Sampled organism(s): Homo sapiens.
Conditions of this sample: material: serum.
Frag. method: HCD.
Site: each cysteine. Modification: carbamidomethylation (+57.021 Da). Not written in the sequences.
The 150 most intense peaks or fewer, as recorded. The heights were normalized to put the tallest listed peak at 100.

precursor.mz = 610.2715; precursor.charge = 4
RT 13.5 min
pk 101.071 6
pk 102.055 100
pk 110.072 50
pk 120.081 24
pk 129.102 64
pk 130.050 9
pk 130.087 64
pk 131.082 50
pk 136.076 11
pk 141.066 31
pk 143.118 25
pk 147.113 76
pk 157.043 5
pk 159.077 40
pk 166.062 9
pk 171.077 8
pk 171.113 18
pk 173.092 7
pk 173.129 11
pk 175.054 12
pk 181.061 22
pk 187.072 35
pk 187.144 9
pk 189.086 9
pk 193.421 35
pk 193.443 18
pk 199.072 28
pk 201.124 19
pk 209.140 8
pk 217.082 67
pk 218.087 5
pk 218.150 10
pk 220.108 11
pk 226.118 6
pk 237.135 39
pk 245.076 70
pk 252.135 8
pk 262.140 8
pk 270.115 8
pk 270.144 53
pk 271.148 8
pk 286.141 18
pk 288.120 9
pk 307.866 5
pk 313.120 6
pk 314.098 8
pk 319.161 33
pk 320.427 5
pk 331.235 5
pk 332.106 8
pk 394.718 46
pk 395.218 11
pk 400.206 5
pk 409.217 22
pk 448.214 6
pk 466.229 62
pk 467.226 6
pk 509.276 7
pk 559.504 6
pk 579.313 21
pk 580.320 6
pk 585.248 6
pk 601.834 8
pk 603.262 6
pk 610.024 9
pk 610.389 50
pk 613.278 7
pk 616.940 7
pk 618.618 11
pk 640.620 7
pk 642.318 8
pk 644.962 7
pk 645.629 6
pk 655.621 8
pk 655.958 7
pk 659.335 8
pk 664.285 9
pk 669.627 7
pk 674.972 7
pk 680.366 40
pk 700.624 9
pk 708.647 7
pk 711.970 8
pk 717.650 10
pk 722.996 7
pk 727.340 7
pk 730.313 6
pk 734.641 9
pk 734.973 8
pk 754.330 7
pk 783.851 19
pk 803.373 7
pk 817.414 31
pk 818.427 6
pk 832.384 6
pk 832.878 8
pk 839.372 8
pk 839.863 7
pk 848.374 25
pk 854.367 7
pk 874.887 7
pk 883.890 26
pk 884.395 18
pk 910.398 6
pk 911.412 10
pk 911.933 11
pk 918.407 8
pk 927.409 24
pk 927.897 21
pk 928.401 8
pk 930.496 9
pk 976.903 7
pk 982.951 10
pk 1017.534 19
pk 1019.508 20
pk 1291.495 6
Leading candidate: (+42.01)-CVADESAENCDKSLHTLFGDK
How sure: 0.99
Modifications: acetylation on the N-terminus
Chemical formula: C100H156N28O39S2
Monoisotopic mass: 2437.0526 Da
Matched intensity: 36%
Bonds covered: 11 of 20
From protein: Albumin (ALB, P02768)
Taxon: Homo sapiens
Order taken from the database: C1-E5, S6-A7, E8-K12
Assigned peaks: 102.06 is Imm-E | 147.11 is y1 | 130.09 is y1-NH3 | 129.10 is y1-H2O | 466.23 is y4 | 110.07 is Imm-H | 680.37 is y6 | 319.16 is y3 | 817.41 is y7 | 120.08 is Imm-F | 409.22 is y7²⁺ | 579.31 is y5 | 1017.53 is y9 | 286.14 is internal-VAD | 175.05 is a1 | 911.41 is y16²⁺ | 288.12 is internal-ESA | 930.50 is y8 | 314.10 is internal-DES-H2O | 262.14 is y2 | 332.11 is internal-DES | 509.28 is y9²⁺ | 448.21 is y4-H2O | 580.32 is y5 13C | 832.38 is y14²⁺ | 400.21 is y7-H2O²⁺